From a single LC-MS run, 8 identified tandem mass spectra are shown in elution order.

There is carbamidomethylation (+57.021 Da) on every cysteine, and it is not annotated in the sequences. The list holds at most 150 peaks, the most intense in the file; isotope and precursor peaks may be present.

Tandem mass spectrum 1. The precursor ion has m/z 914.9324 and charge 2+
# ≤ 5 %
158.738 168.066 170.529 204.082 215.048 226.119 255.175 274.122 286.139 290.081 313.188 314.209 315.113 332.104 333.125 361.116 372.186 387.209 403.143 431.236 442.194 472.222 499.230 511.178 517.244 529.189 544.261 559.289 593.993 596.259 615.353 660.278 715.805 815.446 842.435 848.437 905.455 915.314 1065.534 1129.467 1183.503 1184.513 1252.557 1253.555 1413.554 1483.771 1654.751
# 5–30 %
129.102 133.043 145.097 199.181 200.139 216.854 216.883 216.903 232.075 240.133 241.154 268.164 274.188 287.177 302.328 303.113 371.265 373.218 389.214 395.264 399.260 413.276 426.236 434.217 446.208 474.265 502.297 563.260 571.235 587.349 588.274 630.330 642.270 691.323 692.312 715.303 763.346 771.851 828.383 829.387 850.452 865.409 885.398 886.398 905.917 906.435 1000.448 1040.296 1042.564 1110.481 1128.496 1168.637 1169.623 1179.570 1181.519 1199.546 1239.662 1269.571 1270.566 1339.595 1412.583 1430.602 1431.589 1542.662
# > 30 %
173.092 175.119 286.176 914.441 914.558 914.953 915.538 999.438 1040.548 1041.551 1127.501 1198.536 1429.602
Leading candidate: TALICAAQNGHQECVR as its M+1 isotope
Confidence: near certain
Neutral mass: 1827.850 Da (M+1 peak) | Order taken from the database: T1-A2
Matched peaks: 133.043 Imm-C(cam); 145.097 a2; 173.092 b2; 175.119 y1; 204.082 int CA-CO; 232.075 int CA; 268.164 b3-H2O; 274.122 int IC; 274.188 y2; 286.176 b3; 287.177 b3 iso1; 290.081 int EC; 303.113 int CAA; 371.265 a4; 399.260 b4; 434.217 y3; 559.289 b5; 563.260 y4; 630.330 b6; 691.323 y5; 715.303 y12²⁺; 715.805 y12²⁺ iso1; 771.851 y13²⁺; 828.383 y6; 829.387 y6 iso1; 885.398 y7; 886.398 y7 iso1; 905.917 precursor-NH3²⁺; 999.438 y8; 1000.448 y8 iso1; 1110.481 y9-NH3; 1127.501 y9; 1128.496 y9 iso1; 1181.519 y10-NH3; 1198.536 y10; 1199.546 y10 iso1; 1252.557 y11-NH3; 1253.555 y11-NH3 iso1; 1269.571 y11; 1270.566 y11 iso1; 1412.583 y12-NH3; 1429.602 y12; 1430.602 y12 iso1

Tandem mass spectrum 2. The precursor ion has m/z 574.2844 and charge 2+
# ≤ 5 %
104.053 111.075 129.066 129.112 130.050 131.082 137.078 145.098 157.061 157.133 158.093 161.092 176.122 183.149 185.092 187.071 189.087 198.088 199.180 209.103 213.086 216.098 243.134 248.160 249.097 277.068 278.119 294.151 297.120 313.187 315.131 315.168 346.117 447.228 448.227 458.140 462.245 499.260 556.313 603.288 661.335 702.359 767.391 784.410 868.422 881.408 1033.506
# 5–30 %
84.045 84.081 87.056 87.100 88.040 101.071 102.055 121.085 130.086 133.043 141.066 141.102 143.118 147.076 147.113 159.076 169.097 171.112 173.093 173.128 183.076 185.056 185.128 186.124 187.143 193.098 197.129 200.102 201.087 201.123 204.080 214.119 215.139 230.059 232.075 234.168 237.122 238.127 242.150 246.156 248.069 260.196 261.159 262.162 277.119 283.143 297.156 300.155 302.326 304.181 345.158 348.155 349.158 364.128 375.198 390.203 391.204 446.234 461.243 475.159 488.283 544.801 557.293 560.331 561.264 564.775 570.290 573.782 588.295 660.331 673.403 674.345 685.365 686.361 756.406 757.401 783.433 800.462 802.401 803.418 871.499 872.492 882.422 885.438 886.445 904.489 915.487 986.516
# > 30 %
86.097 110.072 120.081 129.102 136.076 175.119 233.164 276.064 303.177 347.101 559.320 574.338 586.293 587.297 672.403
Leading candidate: CDAQIALEAR as its M+1 isotope
Confidence: near certain
Neutral mass: 1146.554 Da (M+1 peak) | Order taken from the database: none
Matched peaks: 84.045 Imm-E-H2O; 86.097 Imm-L/I; 87.100 Imm-L/I iso1; 88.040 Imm-D; 101.071 Imm-Q; 102.055 Imm-E; 129.112 Imm-R; 133.043 a1; 158.093 y1-NH3; 175.119 y1; 176.122 y1 iso1; 246.156 y2; 248.069 a2; 276.064 b2; 277.068 b2 iso1; 313.187 int AQI; 315.131 int DAQ; 347.101 b3; 375.198 y3; 475.159 b4; 488.283 y4; 559.320 y5; 564.775 precursor-H2O²⁺; 573.782 precursor²⁺; 672.403 y6; 673.403 y6 iso1; 783.433 y7-NH3; 800.462 y7; 871.499 y8; 986.516 y9

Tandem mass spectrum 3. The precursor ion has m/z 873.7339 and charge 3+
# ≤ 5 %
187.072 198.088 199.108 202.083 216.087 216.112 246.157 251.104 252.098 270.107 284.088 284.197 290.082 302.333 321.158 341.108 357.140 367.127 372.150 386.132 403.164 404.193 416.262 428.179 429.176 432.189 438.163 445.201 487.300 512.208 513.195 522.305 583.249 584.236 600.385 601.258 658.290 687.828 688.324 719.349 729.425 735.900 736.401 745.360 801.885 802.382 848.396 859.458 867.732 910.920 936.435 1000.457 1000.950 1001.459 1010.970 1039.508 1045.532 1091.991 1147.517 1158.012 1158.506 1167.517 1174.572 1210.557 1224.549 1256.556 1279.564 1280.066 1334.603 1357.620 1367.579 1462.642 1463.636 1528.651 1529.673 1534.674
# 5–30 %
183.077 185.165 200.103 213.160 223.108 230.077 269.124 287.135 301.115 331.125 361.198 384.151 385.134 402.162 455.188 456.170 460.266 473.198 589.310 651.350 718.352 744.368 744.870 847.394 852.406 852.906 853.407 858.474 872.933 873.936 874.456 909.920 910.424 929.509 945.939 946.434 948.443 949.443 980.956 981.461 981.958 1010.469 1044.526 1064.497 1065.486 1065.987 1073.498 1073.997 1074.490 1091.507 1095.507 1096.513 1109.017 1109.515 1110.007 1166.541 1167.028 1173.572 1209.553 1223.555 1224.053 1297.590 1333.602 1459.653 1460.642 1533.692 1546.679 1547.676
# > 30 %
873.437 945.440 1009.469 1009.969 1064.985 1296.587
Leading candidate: ATNDAQGAADTDITGMYRDELAYR as its M+1 isotope
Confidence: near certain
Neutral mass: 2618.180 Da (M+1 peak) | Order taken from the database: A1-T2, T14-D19, L21-R24
Matched peaks: 187.072 int DA; 200.103 int AQ; 202.083 int ND-CO; 230.077 int ND; 269.124 b3-H2O; 270.107 b3-NH3; 287.135 b3; 301.115 int NDA; 321.158 y2-NH3; 331.125 int TND; 372.150 int DAQG; 384.151 b4-H2O; 385.134 b4-NH3; 402.162 b4; 403.164 b4 iso1; 429.176 int NDAQ; 445.201 a5; 455.188 b5-H2O; 456.170 b5-NH3; 473.198 b5; 522.305 y4; 583.249 b6-H2O; 584.236 b6-NH3; 601.258 b6; 651.350 y5; 687.828 y11²⁺; 688.324 y11²⁺ iso1; 744.368 y12²⁺; 744.870 y12²⁺ iso1; 801.885 y13²⁺; 802.382 y13²⁺ iso1; 852.406 y14²⁺; 852.906 y14²⁺ iso1; 853.407 y14²⁺ iso2; 909.920 y15²⁺; 910.424 y15²⁺ iso1; 910.920 y15²⁺ iso2; 936.435 y16-H2O²⁺; 945.440 y16²⁺; 945.939 y16²⁺ iso1; 946.434 y16²⁺ iso2; 980.956 y17²⁺; 981.461 y17²⁺ iso1; 981.958 y17²⁺ iso2; 1000.457 y18-H2O²⁺; 1000.950 y18-H2O²⁺ iso1; 1001.459 y18-H2O²⁺ iso2; 1009.469 y18²⁺; 1009.969 y18²⁺ iso1; 1010.469 y18²⁺ iso2; 1010.970 y18²⁺ iso3; 1064.497 y19-H2O²⁺; 1064.985 y19-NH3²⁺; 1065.486 y19-NH3²⁺ iso1; 1065.987 y19-NH3²⁺ iso2; 1073.498 y19²⁺; 1073.997 y19²⁺ iso1; 1074.490 y19²⁺ iso2; 1109.017 y20²⁺; 1109.515 y20²⁺ iso1; 1110.007 y20²⁺ iso2; 1158.012 y21-NH3²⁺; 1158.506 y21-NH3²⁺ iso1; 1166.541 y21²⁺; 1223.555 y22²⁺; 1224.053 y22²⁺ iso1; 1224.549 y22²⁺ iso2; 1357.620 y11-NH3

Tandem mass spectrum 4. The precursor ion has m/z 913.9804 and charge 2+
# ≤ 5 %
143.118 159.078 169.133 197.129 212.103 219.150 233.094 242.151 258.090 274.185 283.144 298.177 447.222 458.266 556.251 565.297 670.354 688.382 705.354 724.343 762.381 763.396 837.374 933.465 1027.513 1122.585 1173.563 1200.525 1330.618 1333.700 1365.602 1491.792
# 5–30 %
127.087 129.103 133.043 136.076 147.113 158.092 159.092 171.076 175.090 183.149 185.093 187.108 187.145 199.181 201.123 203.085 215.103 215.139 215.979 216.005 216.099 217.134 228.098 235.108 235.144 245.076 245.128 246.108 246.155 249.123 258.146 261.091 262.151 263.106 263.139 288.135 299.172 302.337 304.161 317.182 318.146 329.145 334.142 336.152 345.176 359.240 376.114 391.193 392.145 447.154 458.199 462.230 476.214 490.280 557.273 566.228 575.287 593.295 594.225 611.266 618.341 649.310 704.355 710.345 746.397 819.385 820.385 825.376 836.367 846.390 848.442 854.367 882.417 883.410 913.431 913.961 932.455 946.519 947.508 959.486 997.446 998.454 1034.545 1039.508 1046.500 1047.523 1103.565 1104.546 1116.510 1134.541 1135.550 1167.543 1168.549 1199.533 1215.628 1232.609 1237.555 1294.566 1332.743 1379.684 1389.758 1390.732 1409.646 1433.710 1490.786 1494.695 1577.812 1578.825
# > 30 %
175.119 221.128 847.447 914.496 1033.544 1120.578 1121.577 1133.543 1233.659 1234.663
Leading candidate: TFSTGVLSSVTQQMIAR as its M+1 isotope
Confidence: near certain
Neutral mass: 1825.946 Da (M+1 peak) | Order taken from the database: T1-F2
Matched peaks: 158.092 y1-NH3; 159.078 int TG; 175.119 y1; 187.108 int SV; 201.123 int LS; 221.128 a2; 228.098 int STG-H2O; 235.108 int FS; 246.108 int STG; 246.155 y2; 249.123 b2; 258.146 int TGV; 318.146 b3-H2O; 336.152 b3; 345.176 int STGV; 359.240 y3; 476.214 b5-H2O; 490.280 y4; 565.297 a6; 575.287 b6-H2O; 593.295 b6; 618.341 y5; 746.397 y6; 847.447 y7; 946.519 y8; 1033.544 y9; 1034.545 y9 iso1; 1103.565 y10-NH3; 1120.578 y10; 1121.577 y10 iso1; 1122.585 y10 iso2; 1233.659 y11; 1234.663 y11 iso1; 1332.743 y12; 1389.758 y13; 1490.786 y14; 1491.792 y14 iso1; 1577.812 y15; 1578.825 y15 iso1

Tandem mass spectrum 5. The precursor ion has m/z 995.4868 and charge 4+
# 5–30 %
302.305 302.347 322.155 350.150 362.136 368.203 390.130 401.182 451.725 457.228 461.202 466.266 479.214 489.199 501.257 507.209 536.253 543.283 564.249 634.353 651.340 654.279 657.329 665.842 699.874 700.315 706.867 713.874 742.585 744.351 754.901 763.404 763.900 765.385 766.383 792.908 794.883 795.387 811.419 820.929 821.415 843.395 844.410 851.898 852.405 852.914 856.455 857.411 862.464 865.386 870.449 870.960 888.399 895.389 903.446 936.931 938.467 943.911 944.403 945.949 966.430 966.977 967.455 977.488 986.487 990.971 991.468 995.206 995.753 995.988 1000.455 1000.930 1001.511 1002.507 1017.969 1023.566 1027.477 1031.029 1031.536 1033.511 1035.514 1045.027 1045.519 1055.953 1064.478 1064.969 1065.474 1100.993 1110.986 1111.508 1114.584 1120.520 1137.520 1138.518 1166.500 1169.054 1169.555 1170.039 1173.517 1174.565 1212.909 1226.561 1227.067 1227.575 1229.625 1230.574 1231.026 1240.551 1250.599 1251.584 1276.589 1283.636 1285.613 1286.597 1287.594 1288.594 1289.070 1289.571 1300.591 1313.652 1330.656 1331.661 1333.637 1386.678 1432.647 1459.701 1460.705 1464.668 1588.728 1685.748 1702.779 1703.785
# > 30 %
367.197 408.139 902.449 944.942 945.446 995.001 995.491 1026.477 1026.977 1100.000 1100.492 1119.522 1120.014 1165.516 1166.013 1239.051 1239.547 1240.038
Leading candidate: LDLDNEEDKKLLVDVWYWNEETDIVHNGQVYGK as its M+2 isotope
Confidence: near certain
Neutral mass: 3977.918 Da (M+2 peak) | Order taken from the database: D2-D4, N5-E6, E7-D8, K9-L11, G28-Q29, Y31-K33
Matched peaks: 322.155 int WY-CO; 350.150 int WY; 367.197 y3; 368.203 y3 iso1; 401.182 int DVW; 451.725 y8²⁺; 457.228 b4; 466.266 y4; 501.257 y9²⁺; 651.340 y6; 657.329 b11²⁺; 665.842 y12²⁺; 700.315 b6; 713.874 b12²⁺; 754.901 b13-NH3²⁺; 763.404 b13²⁺; 763.900 b13²⁺ iso1; 765.385 y7; 766.383 y7 iso1; 794.883 y14²⁺; 795.387 y14²⁺ iso1; 820.929 b14²⁺; 843.395 y15-NH3²⁺; 851.898 y15²⁺; 852.405 y15²⁺ iso1; 852.914 y15²⁺ iso2; 870.449 b15²⁺; 902.449 y8; 903.446 y8 iso1; 944.403 b8; 944.942 y16²⁺; 945.446 y16²⁺ iso1; 945.949 y16²⁺ iso2; 1001.511 y9; 1002.507 y9 iso1; 1017.969 y17-NH3²⁺; 1026.477 y17²⁺; 1026.977 y17²⁺ iso1; 1027.477 y17²⁺ iso2; 1045.027 b17²⁺; 1110.986 y18-NH3²⁺; 1114.584 y10; 1119.522 y18²⁺; 1226.561 y20²⁺; 1227.067 y20²⁺ iso1; 1227.575 y20²⁺ iso2; 1229.625 y11; 1250.599 b20-H2O²⁺; 1288.594 y32³⁺; 1313.652 b11; 1330.656 y12; 1331.661 y12 iso1; 1459.701 y13; 1460.705 y13 iso1; 1588.728 y14; 1685.748 y15-NH3; 1702.779 y15; 1703.785 y15 iso1

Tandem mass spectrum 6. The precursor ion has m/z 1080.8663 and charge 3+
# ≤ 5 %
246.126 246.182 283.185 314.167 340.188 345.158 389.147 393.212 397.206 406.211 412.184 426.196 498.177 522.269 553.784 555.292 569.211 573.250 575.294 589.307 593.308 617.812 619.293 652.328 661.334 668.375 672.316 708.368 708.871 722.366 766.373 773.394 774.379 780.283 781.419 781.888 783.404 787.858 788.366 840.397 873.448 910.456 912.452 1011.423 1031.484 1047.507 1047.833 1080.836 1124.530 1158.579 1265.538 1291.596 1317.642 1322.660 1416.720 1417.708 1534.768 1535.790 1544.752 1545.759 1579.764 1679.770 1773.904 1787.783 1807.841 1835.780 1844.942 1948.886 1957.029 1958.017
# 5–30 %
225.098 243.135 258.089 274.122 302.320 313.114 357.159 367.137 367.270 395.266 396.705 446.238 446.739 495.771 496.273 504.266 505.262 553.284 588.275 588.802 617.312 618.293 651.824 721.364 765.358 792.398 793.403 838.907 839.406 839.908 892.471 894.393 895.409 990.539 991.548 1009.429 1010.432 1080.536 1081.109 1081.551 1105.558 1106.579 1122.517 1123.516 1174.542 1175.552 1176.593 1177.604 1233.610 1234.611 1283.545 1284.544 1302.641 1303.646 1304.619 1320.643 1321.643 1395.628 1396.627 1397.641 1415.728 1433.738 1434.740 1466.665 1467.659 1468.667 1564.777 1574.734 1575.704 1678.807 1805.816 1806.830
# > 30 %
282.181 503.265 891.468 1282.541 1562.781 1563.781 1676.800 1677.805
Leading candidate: HSPSLAQAVVDAGSLEPLAICLDEFDPCVK as its M+2 isotope
Confidence: near certain
Neutral mass: 3239.577 Da (M+2 peak) | Order taken from the database: H1-S2, P3-S4, V29-K30
Matched peaks: 225.098 b2; 243.135 int LE; 246.126 int IC-CO; 246.182 y2; 258.089 int PC; 274.122 int IC; 282.181 int PLA; 283.185 int PLA iso1; 340.188 int LEP; 345.158 int AIC; 357.159 int PCV; 389.147 int CLD; 395.266 int PLAI; 396.705 b8²⁺; 397.206 b8²⁺ iso1; 406.211 y3; 446.238 b9²⁺; 446.739 b9²⁺ iso1; 495.771 b10²⁺; 496.273 b10²⁺ iso1; 503.265 y4; 504.266 y4 iso1; 522.269 b5; 553.284 b11²⁺; 553.784 b11²⁺ iso1; 555.292 int PLAIC; 575.294 b6-H2O; 588.802 b12²⁺; 589.307 b12²⁺ iso1; 593.308 b6; 617.312 b13²⁺; 617.812 b13²⁺ iso1; 618.293 y5; 619.293 y5 iso1; 651.824 b14-H2O²⁺; 652.328 b14-H2O²⁺ iso1; 668.375 int PLAICL; 708.368 b15-H2O²⁺; 708.871 b15-H2O²⁺ iso1; 721.364 b7; 722.366 b7 iso1; 765.358 y6; 773.394 b16-NH3²⁺; 774.379 b8-H2O; 781.888 b16²⁺; 792.398 b8; 793.403 b8 iso1; 838.907 y14²⁺; 839.406 y14²⁺ iso1; 839.908 y14²⁺ iso2; 873.448 b9-H2O; 891.468 b9; 892.471 b9 iso1; 894.393 y7; 990.539 b10; 991.548 b10 iso1; 1009.429 y8; 1010.432 y8 iso1; 1105.558 b11; 1106.579 b22-H2O²⁺; 1122.517 y9; 1123.516 y9 iso1; 1158.579 b12-H2O; 1174.542 y21²⁺; 1176.593 b12; 1177.604 b12 iso1; 1233.610 b13; 1234.611 b13 iso1; 1265.538 y10-NH3; 1282.541 y10; 1283.545 y10 iso1; 1284.544 y10 iso2; 1302.641 b14-H2O; 1303.646 b14-H2O iso1; 1320.643 b14; 1321.643 b14 iso1; 1395.628 y11; 1396.627 y11 iso1; 1397.641 y11 iso2; 1415.728 y26²⁺; 1433.738 b15; 1434.740 b15 iso1; 1466.665 y12; 1467.659 y12 iso1; 1468.667 y12 iso2; 1544.752 b16-H2O; 1545.759 b16-NH3; 1562.781 b16; 1563.781 b16 iso1; 1564.777 b16 iso2; 1579.764 y13; 1676.800 y14; 1677.805 y14 iso1; 1678.807 y14 iso2; 1805.816 y15; 1806.830 y15 iso1; 1807.841 y15 iso2; 1957.029 b20; 1958.017 b20 iso1

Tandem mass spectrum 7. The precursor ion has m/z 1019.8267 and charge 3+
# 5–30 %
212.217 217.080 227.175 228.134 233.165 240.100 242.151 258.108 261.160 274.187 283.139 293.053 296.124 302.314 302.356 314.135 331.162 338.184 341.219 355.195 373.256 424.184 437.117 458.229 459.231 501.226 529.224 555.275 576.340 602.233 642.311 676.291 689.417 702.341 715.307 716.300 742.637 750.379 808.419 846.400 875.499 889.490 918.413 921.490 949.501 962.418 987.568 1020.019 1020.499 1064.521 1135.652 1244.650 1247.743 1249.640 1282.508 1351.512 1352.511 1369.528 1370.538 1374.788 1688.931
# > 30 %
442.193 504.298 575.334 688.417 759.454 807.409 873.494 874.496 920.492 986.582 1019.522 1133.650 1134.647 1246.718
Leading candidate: LISSCDGLCM(+15.99)ESPSEQLFLNALAMVVR as its M+1 isotope
Confidence: near certain
Neutral mass: 3056.458 Da (M+1 peak) | Order taken from the database: S3-D6, G7-L8, C9-E11, P13-E15, V26-R27
Matched peaks: 217.080 int ES; 227.175 b2; 228.134 int LN; 233.165 int LF-CO; 240.100 int EQ-H2O; 242.151 int QL; 258.108 int EQ; 261.160 int LF; 274.187 y2; 296.124 int ESP-H2O; 314.135 int ESP; 373.256 y3; 437.117 int CM(+15.99)E; 442.193 int PSEQ; 504.298 y4; 555.275 int PSEQL; 575.334 y5; 576.340 y5 iso1; 676.291 b6; 688.417 y6; 689.417 y6 iso1; 702.341 int PSEQLF; 715.307 b7-H2O; 759.454 y7; 846.400 b8; 873.494 y8; 874.496 y8 iso1; 875.499 y8 iso2; 986.582 y9; 1133.650 y10; 1134.647 y10 iso1; 1135.652 y10 iso2; 1246.718 y11; 1282.508 b11; 1369.528 b12; 1370.538 b12 iso1; 1374.788 y12

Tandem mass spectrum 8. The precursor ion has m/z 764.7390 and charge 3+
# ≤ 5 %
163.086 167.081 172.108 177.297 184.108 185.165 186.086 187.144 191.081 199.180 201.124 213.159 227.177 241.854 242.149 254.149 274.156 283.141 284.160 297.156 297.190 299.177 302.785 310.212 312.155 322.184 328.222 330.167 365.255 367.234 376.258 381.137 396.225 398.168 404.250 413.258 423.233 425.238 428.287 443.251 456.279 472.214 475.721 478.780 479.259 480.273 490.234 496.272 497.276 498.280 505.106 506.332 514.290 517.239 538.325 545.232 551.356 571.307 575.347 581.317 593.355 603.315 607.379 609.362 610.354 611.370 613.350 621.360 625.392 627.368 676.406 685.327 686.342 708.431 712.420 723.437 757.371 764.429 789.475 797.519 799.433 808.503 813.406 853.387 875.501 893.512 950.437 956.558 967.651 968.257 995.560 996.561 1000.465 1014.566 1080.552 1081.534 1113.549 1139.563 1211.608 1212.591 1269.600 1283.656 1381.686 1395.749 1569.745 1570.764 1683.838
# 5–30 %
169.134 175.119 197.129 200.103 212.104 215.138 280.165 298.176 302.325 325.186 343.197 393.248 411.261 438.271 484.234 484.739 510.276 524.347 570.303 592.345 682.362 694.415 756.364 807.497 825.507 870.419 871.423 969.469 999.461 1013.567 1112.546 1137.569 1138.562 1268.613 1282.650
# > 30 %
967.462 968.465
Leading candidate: (+43.01)-GVPVTIITSLMGIPNADFTFR
Confidence: very likely
Neutral mass: 2291.195 Da | Order taken from the database: G1-V2, T5-I6, T8-S9
Matched peaks: 169.134 int VP-CO; 172.108 a2; 175.119 y1; 184.108 int PN-CO; 186.086 int NA; 187.144 int TI-CO; 197.129 int VP; 199.180 int II-CO; 200.103 b2; 201.124 int VT; 212.104 int PN; 215.138 int TI; 227.177 int II; 280.165 int PVT-H2O; 283.141 int PNA; 297.156 b3; 298.176 int PVT; 299.177 int PVT iso1; 310.212 int TII-H2O; 322.184 y2; 325.186 int IPN; 328.222 int TII; 396.225 b4; 398.168 int PNAD; 411.261 int PVTI; 423.233 y3; 475.721 y8-NH3²⁺; 479.259 b5-H2O; 484.234 y8²⁺; 484.739 y8²⁺ iso1; 524.347 int PVTII; 545.232 int PNADF; 570.303 y4; 571.307 y4 iso1; 592.345 b6-H2O; 610.354 b6; 625.392 int PVTIIT; 685.327 y5; 723.437 b7; 756.364 y6; 757.371 y6 iso1; 853.387 y7-NH3; 870.419 y7; 871.423 y7 iso1; 893.512 b9-H2O; 950.437 y8-NH3; 967.462 y8; 968.465 y8 iso1; 969.469 y8 iso2; 1080.552 y9; 1137.569 y10; 1268.613 y11; 1381.686 y12

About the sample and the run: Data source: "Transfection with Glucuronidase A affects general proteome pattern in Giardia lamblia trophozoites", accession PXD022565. Sample species: Giardia duodenalis assemblage B. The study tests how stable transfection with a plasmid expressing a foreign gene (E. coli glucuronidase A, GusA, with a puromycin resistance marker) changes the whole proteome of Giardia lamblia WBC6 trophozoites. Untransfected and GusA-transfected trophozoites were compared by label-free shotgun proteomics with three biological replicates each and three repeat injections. Recorded for this sample: strain: WBC6; material: trophozoites; genotype: wild type (untransfected); medium: modified TYI-S-33. Digest: trypsin. For these measurements the instrument was Q Exactive HF and fragmentation was done by HCD.